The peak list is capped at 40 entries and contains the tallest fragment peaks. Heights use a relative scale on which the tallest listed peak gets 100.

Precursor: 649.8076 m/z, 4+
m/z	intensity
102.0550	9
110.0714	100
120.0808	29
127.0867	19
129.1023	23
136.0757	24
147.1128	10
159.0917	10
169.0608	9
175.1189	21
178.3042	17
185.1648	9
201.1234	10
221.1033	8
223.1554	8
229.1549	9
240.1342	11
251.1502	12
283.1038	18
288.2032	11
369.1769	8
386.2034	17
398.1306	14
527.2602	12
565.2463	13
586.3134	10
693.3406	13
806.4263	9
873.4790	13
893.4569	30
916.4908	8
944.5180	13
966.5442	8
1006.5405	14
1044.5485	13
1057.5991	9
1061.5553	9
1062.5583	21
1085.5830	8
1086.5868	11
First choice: EGNDLYHEM[Oxidation]IESGVISLKDDTSK (90%)
PTMs: oxidation on M9 | Elemental formula: C109H174N28O43S | Calculated mass: 2595.2010 Da | Bonds covered: 6 of 22 | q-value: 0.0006 | Species: Scylla paramamosain | Precursor neutral mass: 2595.201 Da | Stretches of unproven order: E1-V14, D19-S22
Interpreted peaks: a1+ 102.0550, imm(H) 110.0714, y1-H2O+ 129.1023, imm(Y) 136.0757, y1+ 147.1128, b2-H2O+ 169.0608, int(IS) 201.1234, b3-H2O+ 283.1038, b4-H2O+ 398.1306, y5+ 565.2463, y6+ 693.3406, y7+ 806.4263, y8+ 893.4569, y9+ 1006.5405

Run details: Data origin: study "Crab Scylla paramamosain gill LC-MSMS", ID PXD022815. Taxon: Scylla paramamosain. Proteolysis was carried out with trypsin. The measurements used Orbitrap Fusion Lumos as the mass spectrometer and HCD for fragmentation.